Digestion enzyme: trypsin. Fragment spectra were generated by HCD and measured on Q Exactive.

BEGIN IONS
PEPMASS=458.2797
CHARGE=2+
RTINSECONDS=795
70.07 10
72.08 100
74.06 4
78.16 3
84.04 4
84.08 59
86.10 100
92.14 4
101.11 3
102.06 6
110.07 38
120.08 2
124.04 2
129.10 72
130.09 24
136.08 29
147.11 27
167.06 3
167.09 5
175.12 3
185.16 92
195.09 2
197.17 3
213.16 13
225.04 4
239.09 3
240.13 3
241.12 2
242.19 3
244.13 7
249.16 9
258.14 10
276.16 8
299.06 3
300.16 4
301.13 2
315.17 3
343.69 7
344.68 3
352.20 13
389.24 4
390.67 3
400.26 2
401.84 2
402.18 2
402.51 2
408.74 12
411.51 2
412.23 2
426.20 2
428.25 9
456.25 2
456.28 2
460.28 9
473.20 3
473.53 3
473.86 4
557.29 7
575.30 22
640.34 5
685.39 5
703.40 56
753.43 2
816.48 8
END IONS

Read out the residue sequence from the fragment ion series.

Charge 2+ and m/z 458.2797 put the neutral mass of the precursor at 914.545 Da.

y series (read from the C-terminus; start 19.018, water plus a proton):
y1 147.11: +128.09 = K
y2 276.16: +129.05 = E
y3 389.24: +113.08 = L/I
y4 460.28: +71.04 = A
y5 575.30: +115.02 = D
y6 703.40: +128.10 = K
y7 816.48: +113.08 = L/I
Subtracting the last y ion from MH+: 99.07 = V

b series, N-terminal residue first, counted from a proton (1.007):
b2 213.16: +212.15 = perhaps L/I + V (order unknown)
b4 456.28: +243.12 = perhaps D + K, or G + W, or R + S (order unknown)

The spectrum matches VIKDAIEK, whose calculated mass is 914.544 Da. The steps do not tell L from I, so the letters chosen there are not shown by the ladders.

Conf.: very strong
Labelled peaks: Imm-V = 72.08 | Imm-E-H2O = 84.04 | Imm-K-NH3 = 84.08 | Imm-L/I = 86.10 | Imm-K = 101.11 | Imm-E = 102.06 | y1-H2O = 129.10 | y1-NH3 = 130.09 | y1 = 147.11 | a2 = 185.16 | b2 = 213.16 | internal IK = 242.19 | internal KD = 244.13 | y2-H2O = 258.14 | y2 = 276.16 | internal DAI = 300.16 | internal KDA = 315.17 | y6-NH3 2+ = 343.69 | y6 2+ = 352.20 | y3 = 389.24 | y7 2+ = 408.74 | internal IKDA = 428.25 | b4 = 456.28 | y4 = 460.28 | y5-H2O = 557.29 | y5 = 575.30 | y6-H2O = 685.39 | y6 = 703.40 | y7 = 816.48